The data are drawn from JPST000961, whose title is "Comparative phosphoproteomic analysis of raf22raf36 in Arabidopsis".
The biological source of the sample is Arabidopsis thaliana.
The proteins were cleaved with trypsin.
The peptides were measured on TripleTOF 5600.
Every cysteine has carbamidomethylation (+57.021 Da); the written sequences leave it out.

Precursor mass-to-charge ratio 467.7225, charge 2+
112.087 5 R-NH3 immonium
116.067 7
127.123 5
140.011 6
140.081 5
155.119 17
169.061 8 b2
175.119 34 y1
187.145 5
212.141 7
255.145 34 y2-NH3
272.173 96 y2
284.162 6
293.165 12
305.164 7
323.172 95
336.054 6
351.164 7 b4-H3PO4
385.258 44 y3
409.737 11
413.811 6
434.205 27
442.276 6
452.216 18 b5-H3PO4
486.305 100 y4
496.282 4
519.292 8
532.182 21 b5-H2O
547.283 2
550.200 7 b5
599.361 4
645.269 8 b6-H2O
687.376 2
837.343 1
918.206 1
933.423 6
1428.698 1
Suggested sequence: [-17.0265]-QGS[+79.9663]LTLPR [high, 99%]
Modifications: cyclisation to pyroglutamate on the N-terminus and phosphorylation on S3
Formula: C37H64N11O15P
Precursor error: -1.8 ppm
Share of listed intensity explained: 60%
Cleavages seen: 5 of 7
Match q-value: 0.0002
Observed mass: 933.430 Da